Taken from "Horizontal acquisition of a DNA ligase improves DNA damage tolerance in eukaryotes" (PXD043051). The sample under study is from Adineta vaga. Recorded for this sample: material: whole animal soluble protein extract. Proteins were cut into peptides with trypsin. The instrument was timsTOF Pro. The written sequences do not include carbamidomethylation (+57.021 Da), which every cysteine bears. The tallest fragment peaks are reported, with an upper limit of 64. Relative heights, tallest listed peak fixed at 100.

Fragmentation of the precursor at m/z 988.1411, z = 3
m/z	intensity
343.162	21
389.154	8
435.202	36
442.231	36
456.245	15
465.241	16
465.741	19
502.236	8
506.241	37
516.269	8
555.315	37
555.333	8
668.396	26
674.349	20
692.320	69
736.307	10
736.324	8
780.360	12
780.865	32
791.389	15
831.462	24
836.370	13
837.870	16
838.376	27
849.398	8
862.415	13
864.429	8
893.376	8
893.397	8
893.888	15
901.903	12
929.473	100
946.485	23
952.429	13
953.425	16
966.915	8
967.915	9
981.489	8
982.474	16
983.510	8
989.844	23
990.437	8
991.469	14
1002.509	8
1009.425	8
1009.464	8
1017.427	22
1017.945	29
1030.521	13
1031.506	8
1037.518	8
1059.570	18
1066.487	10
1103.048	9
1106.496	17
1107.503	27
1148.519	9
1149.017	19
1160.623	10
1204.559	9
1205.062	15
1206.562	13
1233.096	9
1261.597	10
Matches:
* EVNVIIYDITQDPEQVDEAVWACQK (confidence 99%)
Mods: only the fixed ones | Theoretical neutral mass: 2961.4066 Da | Mass error: -1.7 ppm | Explained intensity: 57%
Peak annotations:
b3 343.162
y3 435.202
b4 442.231
y4 506.241
b5 555.315
b6 668.396
y5 692.320
y13 2+ 780.360
y6 791.389
b7 831.462
y14 2+ 837.870
y14 2+ 13C 838.376
y7 862.415
y15-NH3 2+ 893.397
y15 2+ 901.903
b8-NH3 929.473
b8 946.485
y16 2+ 952.429
parent-NH3 3+ 982.474
y8 991.469
b9 1059.570
y18 2+ 1066.487
y9 1106.496
b10 1160.623
y20 2+ 1204.559
y20 2+ 13C 1205.062